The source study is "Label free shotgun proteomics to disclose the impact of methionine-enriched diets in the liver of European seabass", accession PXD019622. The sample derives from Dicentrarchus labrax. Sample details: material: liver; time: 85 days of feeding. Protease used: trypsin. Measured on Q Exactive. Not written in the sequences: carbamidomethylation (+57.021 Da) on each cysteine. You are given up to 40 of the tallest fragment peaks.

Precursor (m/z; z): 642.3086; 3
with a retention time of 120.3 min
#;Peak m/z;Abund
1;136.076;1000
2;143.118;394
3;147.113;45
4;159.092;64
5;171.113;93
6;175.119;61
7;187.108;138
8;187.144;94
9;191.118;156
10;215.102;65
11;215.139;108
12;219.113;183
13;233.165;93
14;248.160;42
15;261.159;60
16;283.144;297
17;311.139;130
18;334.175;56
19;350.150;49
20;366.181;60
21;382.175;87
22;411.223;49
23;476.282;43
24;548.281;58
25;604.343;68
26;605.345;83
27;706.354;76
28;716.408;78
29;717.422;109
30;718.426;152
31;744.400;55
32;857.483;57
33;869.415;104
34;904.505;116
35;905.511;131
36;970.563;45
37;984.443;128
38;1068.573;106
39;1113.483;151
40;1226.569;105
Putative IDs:
  GIYFAFLEDYGTHYTK (prob. 99%)
Modifications: none; Elemental formula: C93H125N19O26; Calculated mass: 1923.9043 Da; Mass error: -0.2 ppm; Explained intensity: 67%; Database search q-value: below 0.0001; Source protein: Complement component C9 (A0A8C4F532); Location: 385-400; Taxon: Dicentrarchus labrax; Precursor neutral mass: 1923.904 Da; Order taken from the database: G1-I2, F4-F6, G11-T12
Peak assignments: [(147.113, "y1"), (248.160, "y2"), (411.223, "y3"), (548.281, "y4"), (706.354, "y6"), (869.415, "y7"), (984.443, "y8"), (1113.483, "y9"), (1226.569, "y10"), (171.113, "b2"), (334.175, "b3"), (143.118, "a2"), (191.118, "internal-FA-CO"), (219.113, "internal-FA"), (233.165, "internal-FL-CO"), (261.159, "internal-FL"), (283.144, "internal-YF-CO"), (311.139, "internal-YF"), (366.181, "internal-FAF"), (382.175, "internal-YFA"), (136.076, "imm Y")]